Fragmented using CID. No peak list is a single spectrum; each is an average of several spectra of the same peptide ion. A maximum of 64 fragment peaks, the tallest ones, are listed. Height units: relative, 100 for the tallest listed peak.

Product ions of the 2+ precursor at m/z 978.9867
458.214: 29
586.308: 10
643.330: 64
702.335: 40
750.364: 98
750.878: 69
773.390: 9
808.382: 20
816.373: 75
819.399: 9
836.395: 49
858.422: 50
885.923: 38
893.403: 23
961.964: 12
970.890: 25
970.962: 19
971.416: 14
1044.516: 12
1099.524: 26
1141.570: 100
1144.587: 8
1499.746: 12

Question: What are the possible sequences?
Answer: {"SVVGDPFNPSVSQGPQVDK": 0.99}

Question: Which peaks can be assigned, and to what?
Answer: y(11) (1141.570), y(14)^2 (750.364), b(8) (816.373), y(14)^2 13C (750.878), y(6) (643.330), y(8) (858.422), y(16)^2 (836.395), b(7) (702.335), y(17)^2 (885.923), b(5) (458.214), b(11) (1099.524), y(10) (1044.516), y(14) (1499.746), y(5) (586.308)

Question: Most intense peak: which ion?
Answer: At m/z 1141.570: y(11), corresponding to the last 11 residues (PSVSQGPQVDK), charge 1+.

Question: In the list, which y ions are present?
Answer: y5, y6, y8, y10, y11, y14, y16 and y17.

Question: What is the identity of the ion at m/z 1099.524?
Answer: The identity of the m/z 1099.524 peak is b(11): the first 11 residues (SVVGDPFNPSV), charge 1+.

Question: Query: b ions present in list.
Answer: b5, b7, b8 and b11.